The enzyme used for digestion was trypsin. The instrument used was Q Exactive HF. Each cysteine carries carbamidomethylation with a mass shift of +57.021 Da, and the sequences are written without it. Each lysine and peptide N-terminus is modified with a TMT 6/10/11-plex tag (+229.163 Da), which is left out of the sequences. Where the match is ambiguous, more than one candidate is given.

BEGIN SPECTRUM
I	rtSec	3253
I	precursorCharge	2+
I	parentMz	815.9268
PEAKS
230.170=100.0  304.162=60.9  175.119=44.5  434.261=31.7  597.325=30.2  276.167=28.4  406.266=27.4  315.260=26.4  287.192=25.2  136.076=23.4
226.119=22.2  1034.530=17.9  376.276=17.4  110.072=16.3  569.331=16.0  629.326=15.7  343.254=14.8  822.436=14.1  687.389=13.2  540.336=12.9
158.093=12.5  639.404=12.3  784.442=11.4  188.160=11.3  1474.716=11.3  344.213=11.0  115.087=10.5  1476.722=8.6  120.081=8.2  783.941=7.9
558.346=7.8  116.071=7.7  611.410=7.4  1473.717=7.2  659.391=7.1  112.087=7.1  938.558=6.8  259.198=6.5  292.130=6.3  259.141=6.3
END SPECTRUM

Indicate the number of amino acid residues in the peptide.
12 residues in total.

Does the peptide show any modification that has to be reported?
The answer is no.

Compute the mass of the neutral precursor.
Computed: 1629.839 Da. Method: (m/z − 1.00728) × 2.

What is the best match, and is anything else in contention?
GFYPQYGALETR [0.99]

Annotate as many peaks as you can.
112.087 = imm(R-NH3); 120.081 = imm(F); 136.076 = imm(Y); 158.093 = y1-NH3; 175.119 = y1; 226.119 = internal PQ; 230.170 = cleaved tag; 259.141 = y2-NH3; 259.198 = a1; 276.167 = y2; 287.192 = b1; 292.130 = internal QY; 406.266 = a2; 434.261 = b2; 569.331 = a3; 597.325 = b3; 629.326 = y6-NH3; 822.436 = b5; 1034.530 = y9

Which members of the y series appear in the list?
y1, y2 and y9.

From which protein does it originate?
KN motif and ankyrin repeat domain-containing protein 2 (Kank2, Q8BX02), residues 106 to 117.